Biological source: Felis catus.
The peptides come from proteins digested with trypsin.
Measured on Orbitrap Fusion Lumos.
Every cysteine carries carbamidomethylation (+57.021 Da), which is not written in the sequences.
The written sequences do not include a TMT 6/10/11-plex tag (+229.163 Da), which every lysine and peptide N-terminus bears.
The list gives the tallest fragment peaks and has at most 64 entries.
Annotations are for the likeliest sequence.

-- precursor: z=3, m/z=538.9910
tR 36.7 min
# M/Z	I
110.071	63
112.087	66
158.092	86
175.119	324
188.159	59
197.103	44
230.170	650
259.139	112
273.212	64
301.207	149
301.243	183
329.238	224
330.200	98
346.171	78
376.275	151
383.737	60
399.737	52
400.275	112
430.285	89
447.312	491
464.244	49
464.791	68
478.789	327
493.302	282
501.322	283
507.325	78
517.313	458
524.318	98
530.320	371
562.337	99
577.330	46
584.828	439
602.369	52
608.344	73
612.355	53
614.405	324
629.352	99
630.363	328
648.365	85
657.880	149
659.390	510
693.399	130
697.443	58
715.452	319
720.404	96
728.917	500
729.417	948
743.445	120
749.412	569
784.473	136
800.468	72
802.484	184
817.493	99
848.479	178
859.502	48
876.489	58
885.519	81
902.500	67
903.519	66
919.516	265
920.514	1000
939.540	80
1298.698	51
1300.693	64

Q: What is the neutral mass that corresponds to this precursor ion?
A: Neutral mass: 1613.951 Da; formula: (m/z − 1.00728) × 3.

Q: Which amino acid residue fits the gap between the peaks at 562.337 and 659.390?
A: The gap comes to 97.053. The residue that fits is proline (P), residue mass 97.053.

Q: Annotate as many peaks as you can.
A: 376.275 -> y1, 447.312 -> y2, 562.337 -> y3, 659.390 -> y4, 330.200 -> y4^2, 493.302 -> y7^2, 608.344 -> y9^2, 657.880 -> y10^2, 301.207 -> b1, 400.275 -> b2, 501.322 -> b3, 630.363 -> b4, 743.445 -> b5, 800.468 -> b6, 478.789 -> b7^2, 584.828 -> b9^2, 430.285 -> y2-17, 399.737 -> y5-17^2, 612.355 -> b4-18, 939.540 -> b7-17, 273.212 -> a1, 602.369 -> a4, 715.452 -> a5, 112.087 -> immonium R-17, 230.170 -> whole tag

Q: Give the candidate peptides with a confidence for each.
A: AVTELGRPDAK
Confidence: 0.99

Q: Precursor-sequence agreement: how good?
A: From the calculated m/z, 538.9908, an error of +0.3 ppm follows.

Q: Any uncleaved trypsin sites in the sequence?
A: There are none.

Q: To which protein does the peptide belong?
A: MHC class II antigen beta chain (Feca-DRB, C6ZK77), residues 78 to 88 (other genes whose proteins hold it: 4).